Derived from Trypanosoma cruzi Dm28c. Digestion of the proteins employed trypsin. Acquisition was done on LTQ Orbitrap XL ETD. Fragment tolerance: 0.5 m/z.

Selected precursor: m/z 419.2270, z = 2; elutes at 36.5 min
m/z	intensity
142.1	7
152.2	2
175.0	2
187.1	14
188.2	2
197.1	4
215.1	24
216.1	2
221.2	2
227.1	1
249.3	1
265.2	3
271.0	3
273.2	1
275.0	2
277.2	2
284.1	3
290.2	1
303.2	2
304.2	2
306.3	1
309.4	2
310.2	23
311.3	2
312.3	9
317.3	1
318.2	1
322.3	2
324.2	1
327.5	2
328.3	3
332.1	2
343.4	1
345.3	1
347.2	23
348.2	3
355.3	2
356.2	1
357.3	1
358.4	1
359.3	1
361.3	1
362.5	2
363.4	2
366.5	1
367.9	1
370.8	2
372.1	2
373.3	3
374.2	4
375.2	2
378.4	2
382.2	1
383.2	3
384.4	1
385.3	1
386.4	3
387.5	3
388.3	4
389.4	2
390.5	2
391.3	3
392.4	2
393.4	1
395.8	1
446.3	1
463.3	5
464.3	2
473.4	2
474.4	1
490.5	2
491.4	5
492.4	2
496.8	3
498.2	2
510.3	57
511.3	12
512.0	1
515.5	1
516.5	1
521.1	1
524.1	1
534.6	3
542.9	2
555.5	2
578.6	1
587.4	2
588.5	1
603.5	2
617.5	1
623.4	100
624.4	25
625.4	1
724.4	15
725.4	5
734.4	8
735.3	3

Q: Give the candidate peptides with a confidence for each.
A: ITIYGDR, probability 0.99

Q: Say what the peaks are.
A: y3 (347.2), y4 (510.3), y5 (623.4), y5++ (312.3), y6 (724.4), b2 (215.1), b3 (328.3), b4 (491.4), b2-H2O (197.1), b3-H2O (310.2), a2 (187.1), a4 (463.3), b4 isotope (492.4), y4 isotope (511.3), y5 isotope (624.4), y6 isotope (725.4)

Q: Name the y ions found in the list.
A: y3, y4, y5 and y6.

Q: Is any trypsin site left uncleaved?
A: No missed cleavages.

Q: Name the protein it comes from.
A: Probable eukaryotic initiation factor 4A (TCDM_08197, V5AST3), residues 58 to 64.